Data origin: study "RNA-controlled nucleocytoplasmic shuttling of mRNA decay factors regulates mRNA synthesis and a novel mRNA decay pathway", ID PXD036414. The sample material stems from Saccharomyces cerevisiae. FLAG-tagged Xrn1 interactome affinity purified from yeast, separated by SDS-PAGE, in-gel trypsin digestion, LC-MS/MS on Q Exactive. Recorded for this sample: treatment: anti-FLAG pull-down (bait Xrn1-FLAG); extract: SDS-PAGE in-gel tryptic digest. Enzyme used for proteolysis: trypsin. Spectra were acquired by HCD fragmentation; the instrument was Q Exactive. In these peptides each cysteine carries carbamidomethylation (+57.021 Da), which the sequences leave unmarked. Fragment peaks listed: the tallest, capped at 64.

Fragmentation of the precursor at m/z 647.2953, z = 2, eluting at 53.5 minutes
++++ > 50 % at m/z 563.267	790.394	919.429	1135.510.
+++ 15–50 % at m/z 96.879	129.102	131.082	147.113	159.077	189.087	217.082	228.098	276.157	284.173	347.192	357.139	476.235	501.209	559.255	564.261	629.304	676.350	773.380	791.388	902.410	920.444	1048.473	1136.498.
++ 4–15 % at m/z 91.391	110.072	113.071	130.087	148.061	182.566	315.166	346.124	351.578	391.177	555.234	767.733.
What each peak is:
- y1 +K, 147.113
- y2 +E, 276.157
- y3 +A, 347.192
- y4 +E, 476.235
- y5 +S, 563.267
- y6 +I, 676.350
- y7 +N, 790.394
- y8 +E, 919.429
- y9 +E, 1048.473
- y10 +S, 1135.510
- b2 +AS, 159.077
- y1-H2O, 129.102
- y1-NH3, 130.087
- y8-NH3, 902.410
- y10-H2O++, 559.255
- b3-H2O, 228.098
- b4-H2O, 357.139
- a2, 131.082
- int. SE-CO, 189.087
- int. SE, 217.082
- int. NIS, 315.166
- int. SEE, 346.124
Leading candidate: ASSEENISEAEK - very strong
Modifications: none | Elemental formula: C51H84N14O25 | Calculated mass: 1292.5732 Da | Mass error: +2.2 ppm | Intensity explained: 67% | Cleavages seen: 10 of 11 | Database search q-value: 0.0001 | Observed mass: 1292.576 Da | Order not shown by the fragments: A1-S2